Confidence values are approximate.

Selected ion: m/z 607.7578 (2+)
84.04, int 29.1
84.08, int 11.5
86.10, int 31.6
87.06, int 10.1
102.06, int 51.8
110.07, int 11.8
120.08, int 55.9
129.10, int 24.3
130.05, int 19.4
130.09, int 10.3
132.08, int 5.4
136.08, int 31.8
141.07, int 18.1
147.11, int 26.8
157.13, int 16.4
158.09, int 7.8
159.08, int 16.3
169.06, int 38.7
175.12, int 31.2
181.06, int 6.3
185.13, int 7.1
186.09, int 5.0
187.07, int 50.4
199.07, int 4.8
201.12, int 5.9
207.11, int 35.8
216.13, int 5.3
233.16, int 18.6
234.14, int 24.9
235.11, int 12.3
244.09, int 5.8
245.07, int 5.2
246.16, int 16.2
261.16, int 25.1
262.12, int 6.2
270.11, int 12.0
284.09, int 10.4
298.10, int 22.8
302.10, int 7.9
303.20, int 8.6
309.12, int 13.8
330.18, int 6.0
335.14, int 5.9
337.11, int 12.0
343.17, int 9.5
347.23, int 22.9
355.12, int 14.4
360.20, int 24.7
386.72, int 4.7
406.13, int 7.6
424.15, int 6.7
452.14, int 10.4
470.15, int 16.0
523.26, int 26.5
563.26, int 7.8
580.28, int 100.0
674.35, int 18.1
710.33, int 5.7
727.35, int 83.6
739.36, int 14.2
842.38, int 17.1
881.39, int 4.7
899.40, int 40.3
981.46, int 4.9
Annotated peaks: {"imm(E-H2O)": 84.04, "imm(N)": 87.06, "a1": 102.06, "imm(F)": 120.08, "imm(Y)": 136.08, "y1-NH3": 158.09, "a2": 159.08, "b2-H2O": 169.06, "y1": 175.12, "int. NA": 186.09, "b2": 187.07, "int. GEG": 244.09, "y2": 246.16, "int. EGD-H2O": 284.09, "b3-H2O": 298.10, "int. EGD": 302.10, "int. GYN": 335.14, "y3-NH3": 343.17, "b4-H2O": 355.12, "y3": 360.20, "b5-H2O": 470.15, "y4": 523.26, "y5-NH3": 563.26, "y5": 580.28, "y6-NH3": 710.33, "y6": 727.35, "y7": 842.38, "y8-H2O": 881.39, "y8": 899.40}
Leading candidate: EGEGDFGYNAR [0.99]
Modifications: none; Error: +0.9 ppm; Intensity explained: 61%; Cleavages seen: 9 of 10; Neutral mass: 1213.501 Da

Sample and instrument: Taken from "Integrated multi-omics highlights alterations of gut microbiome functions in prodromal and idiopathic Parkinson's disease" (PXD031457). The sample: organism: human gut metagenome; material: feces. The protein sample was treated with trypsin for digestion. Measured on Q Exactive HF.